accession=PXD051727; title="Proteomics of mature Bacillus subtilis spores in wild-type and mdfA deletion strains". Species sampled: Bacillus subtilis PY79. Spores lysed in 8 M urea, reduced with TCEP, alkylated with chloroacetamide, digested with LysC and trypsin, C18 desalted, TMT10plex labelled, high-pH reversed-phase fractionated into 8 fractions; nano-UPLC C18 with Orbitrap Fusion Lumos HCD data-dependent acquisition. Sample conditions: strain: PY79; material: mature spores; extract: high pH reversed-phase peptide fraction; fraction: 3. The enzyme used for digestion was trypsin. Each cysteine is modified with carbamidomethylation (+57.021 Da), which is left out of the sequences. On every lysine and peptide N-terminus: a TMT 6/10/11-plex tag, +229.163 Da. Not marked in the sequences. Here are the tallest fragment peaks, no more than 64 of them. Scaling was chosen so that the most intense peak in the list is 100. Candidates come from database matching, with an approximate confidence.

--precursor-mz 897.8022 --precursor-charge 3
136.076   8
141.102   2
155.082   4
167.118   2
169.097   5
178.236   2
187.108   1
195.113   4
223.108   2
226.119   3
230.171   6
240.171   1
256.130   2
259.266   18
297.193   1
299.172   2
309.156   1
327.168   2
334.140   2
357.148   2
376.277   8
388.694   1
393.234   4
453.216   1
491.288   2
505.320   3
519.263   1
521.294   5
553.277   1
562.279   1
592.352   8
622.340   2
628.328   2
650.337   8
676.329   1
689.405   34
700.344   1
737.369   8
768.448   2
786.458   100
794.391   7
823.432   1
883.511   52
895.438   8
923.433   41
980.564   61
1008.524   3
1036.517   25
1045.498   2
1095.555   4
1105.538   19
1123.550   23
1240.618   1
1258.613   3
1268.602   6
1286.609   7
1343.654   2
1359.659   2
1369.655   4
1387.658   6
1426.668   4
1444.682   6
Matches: {"YQESGELSYTGPAVPPPPSEK": "near certain, 99%"}
Mods: only the fixed ones
Calculated monoisotopic mass: 2690.3845 Da
Bond coverage: 18 of 20
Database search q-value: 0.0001
Protein match: Laccase (cotA, P07788)
Location: 441-461
Species: Bacillus subtilis
Measured neutral mass: 2690.385 Da
Fragment ions:
  376.277 y1
  505.320 y2
  592.352 y3
  689.405 y4
  786.458 y5
  883.511 y6
  980.564 y7
  393.234 b1
  521.294 b2
  650.337 b3
  737.369 b4
  794.391 b5
  923.433 b6
  1036.517 b7
  1123.550 b8
  1286.609 b9
  1387.658 b10
  1444.682 b11
  768.448 y5-H2O
  1105.538 b8-H2O
  1268.602 b9-H2O
  1369.655 b10-H2O
  1426.668 b11-H2O
  622.340 a3
  895.438 a6
  1008.524 a7
  1095.555 a8
  1258.613 a9
  1359.659 a10
  141.102 internal-PA-CO
  155.082 internal-GP
  167.118 internal-PP-CO
  169.097 internal-PA
  195.113 internal-PP
  226.119 internal-GPA
  256.130 internal-TGP
  327.168 internal-TGPA
  136.076 imm(Y)
  230.171 intact tag